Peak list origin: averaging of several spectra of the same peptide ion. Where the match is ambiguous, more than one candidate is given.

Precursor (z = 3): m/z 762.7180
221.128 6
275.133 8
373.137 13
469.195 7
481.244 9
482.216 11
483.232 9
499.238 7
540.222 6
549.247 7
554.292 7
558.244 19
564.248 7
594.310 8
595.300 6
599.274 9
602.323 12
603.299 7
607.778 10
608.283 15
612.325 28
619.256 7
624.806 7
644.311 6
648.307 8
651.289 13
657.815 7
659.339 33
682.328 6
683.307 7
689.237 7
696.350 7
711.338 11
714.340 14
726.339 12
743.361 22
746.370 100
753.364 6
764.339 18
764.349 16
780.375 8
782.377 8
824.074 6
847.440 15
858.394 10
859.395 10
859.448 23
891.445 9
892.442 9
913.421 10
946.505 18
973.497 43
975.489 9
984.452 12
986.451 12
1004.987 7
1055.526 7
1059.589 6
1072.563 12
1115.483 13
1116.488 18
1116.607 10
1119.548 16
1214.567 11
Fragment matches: internal-DQE 373.137, b4-H2O+ 481.244, b4-NH3+ 482.216, b4+ 499.238, b5-H2O+ 594.310, b5-NH3+ 595.300, y5+ 602.323, b5+ 612.325, y6+ 659.339, y18+++ 682.328, b6-NH3+ 726.339, b6+ 743.361, y7+ 746.370, b7+ 858.394, b7+ isotope 859.395, y8+ 859.448, y9+ 973.497, b8+ 986.451, y10-NH3+ 1055.526, y10+ 1072.563, b9+ 1115.483, b9+ isotope 1116.488, b10+ 1214.567
Suggested sequence: QIEQLMDQEVVNLSGGELQR (99%)
Elemental formula: C95H160N28O35S
Calculated monoisotopic mass: 2285.1322 Da
Matched intensity: 52%
Bonds covered: 13 of 19

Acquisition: Sample origin: Zea mays. Fragmentation by CID.